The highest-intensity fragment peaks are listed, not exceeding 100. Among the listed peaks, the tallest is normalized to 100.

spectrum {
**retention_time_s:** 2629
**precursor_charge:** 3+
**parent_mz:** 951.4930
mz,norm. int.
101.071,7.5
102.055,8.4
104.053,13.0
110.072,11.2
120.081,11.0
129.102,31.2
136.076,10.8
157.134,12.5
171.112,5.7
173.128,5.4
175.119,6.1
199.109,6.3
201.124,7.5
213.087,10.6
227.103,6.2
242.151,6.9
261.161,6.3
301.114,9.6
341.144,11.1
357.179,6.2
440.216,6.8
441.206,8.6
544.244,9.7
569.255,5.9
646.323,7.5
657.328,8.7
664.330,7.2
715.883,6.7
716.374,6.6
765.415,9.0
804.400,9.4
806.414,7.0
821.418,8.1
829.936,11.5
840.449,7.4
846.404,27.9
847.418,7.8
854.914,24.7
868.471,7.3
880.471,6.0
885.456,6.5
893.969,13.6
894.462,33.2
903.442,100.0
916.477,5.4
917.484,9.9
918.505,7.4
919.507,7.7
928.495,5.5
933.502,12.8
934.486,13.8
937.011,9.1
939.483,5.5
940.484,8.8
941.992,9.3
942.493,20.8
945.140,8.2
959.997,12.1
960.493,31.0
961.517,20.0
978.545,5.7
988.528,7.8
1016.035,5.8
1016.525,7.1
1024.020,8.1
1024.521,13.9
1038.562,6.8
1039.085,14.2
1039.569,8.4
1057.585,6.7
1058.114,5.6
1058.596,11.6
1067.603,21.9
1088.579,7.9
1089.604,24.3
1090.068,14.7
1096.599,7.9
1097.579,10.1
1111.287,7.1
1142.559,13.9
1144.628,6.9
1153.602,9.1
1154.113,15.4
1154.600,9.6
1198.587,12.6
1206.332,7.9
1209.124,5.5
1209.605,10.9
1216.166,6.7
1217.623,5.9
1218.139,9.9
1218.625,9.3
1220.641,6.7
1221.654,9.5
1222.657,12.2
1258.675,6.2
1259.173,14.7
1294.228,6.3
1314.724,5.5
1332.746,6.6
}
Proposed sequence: QGDIFIFLIPPPDKEPAQPPSEGTMK (90%)
Chemical formula: C131H202N30O39S | Calculated monoisotopic mass: 2851.4466 Da | Matched intensity: 31% | Measured neutral mass: 2851.457 Da | Order not shown by the fragments: Q1-D3, I4-I6, P11-E15, P16-Q18, P19-E22, G23-K26
Assignments: 101.071 -> a1, 102.055 -> immonium E, 104.053 -> immonium M, 120.081 -> immonium F, 129.102 -> y1-18, 301.114 -> b3, 544.244 -> b5-17, 569.255 -> int PPSEGT, 657.328 -> b6-17, 664.330 -> int PPPDKE, 804.400 -> b7-17, 821.418 -> b7, 846.404 -> y8, 854.914 -> y16^2, 903.442 -> y17^2, 917.484 -> b8-17, 1016.525 -> y19^2, 1090.068 -> y20^2, 1142.559 -> y11, 1144.628 -> b10, 1209.124 -> b22^2

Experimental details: The sample originates from Akkermansia muciniphila ATCC BAA-835. The proteins were cleaved with trypsin. Mass spectrometer: Orbitrap Exploris 480. Fragmentation method: HCD.